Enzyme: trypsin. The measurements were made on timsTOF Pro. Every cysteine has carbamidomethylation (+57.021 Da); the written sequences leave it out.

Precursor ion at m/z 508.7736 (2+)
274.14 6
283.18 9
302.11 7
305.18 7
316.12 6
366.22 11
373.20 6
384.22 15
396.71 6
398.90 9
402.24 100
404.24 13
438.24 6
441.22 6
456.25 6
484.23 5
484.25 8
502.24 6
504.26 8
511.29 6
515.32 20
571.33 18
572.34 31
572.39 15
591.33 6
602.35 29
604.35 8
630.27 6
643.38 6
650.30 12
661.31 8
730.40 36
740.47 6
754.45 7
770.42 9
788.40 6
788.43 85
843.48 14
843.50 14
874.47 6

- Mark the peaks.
  305.18 -> y3, 384.22 -> y4-H2O, 402.24 -> y4, 484.25 -> int WSLP, 502.24 -> b4, 515.32 -> y5, 602.35 -> y6, 770.42 -> y7-H2O, 788.43 -> y7

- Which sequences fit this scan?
  DLWSLPTGK
Conf.: 0.99

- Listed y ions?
  y3, y4, y5, y6 and y7.

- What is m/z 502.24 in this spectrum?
  The peak at m/z 502.24 is b4: the first 4 residues (DLWS), charge 1+.

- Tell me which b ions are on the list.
  b4.